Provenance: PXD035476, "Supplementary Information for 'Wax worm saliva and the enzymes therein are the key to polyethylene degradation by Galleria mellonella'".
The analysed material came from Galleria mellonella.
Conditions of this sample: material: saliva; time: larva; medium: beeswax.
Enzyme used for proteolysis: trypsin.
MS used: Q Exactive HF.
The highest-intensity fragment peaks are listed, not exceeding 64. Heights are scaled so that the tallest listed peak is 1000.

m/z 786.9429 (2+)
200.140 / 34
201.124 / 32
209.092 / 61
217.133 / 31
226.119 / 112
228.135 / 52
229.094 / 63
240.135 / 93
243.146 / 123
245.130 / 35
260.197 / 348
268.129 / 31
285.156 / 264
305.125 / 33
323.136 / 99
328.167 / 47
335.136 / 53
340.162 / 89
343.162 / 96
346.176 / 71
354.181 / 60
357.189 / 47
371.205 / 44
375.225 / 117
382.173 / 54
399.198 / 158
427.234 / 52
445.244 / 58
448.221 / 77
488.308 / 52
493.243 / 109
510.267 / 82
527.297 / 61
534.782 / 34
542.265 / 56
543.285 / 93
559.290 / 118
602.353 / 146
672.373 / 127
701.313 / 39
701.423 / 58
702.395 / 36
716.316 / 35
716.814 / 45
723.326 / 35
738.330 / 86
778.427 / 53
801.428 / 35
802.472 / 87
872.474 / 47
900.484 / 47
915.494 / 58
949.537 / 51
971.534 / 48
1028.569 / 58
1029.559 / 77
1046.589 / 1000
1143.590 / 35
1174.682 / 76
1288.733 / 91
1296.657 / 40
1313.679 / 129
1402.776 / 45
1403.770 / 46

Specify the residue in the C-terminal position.
The residue is lysine (K).

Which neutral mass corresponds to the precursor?
Subtract 1.00728 from the m/z and multiply the result by 2: 1571.871 Da.

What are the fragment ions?
260.197 y2 +IK, 375.225 y3 +D, 488.308 y4 +I, 602.353 y5 +N, 701.423 y6 +V, 802.472 y7 +T, 949.537 y8 +F, 1046.589 y9 +P, 1174.682 y10 +K, 1288.733 y11 +N, 1402.776 y12 +N, 285.156 b2 +(+57.02)-LN, 399.198 b3 +N, 527.297 b4 +K, 872.474 b7 +PFT, 971.534 b8 +V, 543.285 b9^2+ +N, 1313.679 b11 +ID, 1028.569 y9-H2O, 1029.559 y9-NH3, 268.129 b2-NH3, 382.173 b3-NH3, 510.267 b4-NH3, 534.782 b9-NH3^2+, 1296.657 b11-NH3, 371.205 a3, 778.427 p-NH3^2+, 200.140 int. NI-CO, 201.124 int. TV, 217.133 int. PF-CO, 228.135 int. NI, 229.094 int. NN, 243.146 int. NK, 245.130 int. PF, 328.167 int. PFT-H2O, 343.162 int. NID, 346.176 int. PFT, 357.189 int. NNK, 445.244 int. PFTV, 559.290 int. PFTVN, 672.373 int. PFTVNI, 1403.770 y12 isotope

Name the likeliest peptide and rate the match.
(+57.02)-LNNKPFTVNIDIK
Chance of being right: 0.85
Not ruled out: none close

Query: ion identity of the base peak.
Assignment for m/z 1046.589: y9, i.e. the last 9 residues (PFTVNIDIK), charge 1+.

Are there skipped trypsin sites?
No missed cleavages.

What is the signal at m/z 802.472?
m/z 802.472 is identified as y7, representing the last 7 residues (TVNIDIK), charge 1+.

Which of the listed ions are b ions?
b2, b3, b4, b7, b8, b9 and b11.